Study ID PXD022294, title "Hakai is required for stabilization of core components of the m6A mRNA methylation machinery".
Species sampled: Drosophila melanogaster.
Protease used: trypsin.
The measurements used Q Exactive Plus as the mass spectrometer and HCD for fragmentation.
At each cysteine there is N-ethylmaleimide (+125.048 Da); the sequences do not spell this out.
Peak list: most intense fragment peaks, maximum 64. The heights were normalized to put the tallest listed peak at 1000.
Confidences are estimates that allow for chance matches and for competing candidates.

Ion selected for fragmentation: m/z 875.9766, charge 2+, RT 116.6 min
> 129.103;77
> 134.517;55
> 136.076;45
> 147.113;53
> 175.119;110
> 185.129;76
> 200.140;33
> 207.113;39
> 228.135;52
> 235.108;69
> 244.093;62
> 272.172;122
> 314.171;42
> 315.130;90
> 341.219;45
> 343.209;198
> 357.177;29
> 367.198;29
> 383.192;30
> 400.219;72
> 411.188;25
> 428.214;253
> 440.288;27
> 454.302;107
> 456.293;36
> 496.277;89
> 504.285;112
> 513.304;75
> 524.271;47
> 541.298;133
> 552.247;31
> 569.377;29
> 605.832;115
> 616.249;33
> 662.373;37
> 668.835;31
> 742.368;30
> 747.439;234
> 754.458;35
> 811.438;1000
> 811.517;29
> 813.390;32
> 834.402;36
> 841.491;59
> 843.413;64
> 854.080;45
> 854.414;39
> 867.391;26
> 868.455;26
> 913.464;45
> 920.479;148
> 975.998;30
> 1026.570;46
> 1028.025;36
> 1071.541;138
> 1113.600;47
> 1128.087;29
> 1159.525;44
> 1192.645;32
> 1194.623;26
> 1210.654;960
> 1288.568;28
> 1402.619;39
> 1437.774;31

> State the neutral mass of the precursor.
Taking the proton mass 1.00728 off the m/z and then multiplying by 2 gives 1749.939 Da.

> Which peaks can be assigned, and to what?
175.119 is y1, 272.172 is y2, 343.209 is y3, 456.293 is y4, 569.377 is y5, 754.458 is y7, 841.491 is y8, 1026.570 is y10, 1113.600 is y11, 1210.654 is y12, 605.832 is y12^2+, 662.373 is y13^2+, 1437.774 is y14, 185.129 is b2, 314.171 is b3, 428.214 is b4, 541.298 is b5, 1192.645 is y12-18, 411.188 is b4-17, 524.271 is b5-17, 400.219 is a4, 513.304 is a5, 200.140 is NL-28 internal, 228.135 is NL internal, 244.093 is Q[+0.9840]N internal, 315.130 is AQ[+0.9840]N internal, 357.177 is Q[+0.9840]NL internal

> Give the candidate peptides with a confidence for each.
IAQ[+0.9840]NLPSGQSGQLIAPR (prob. 99%)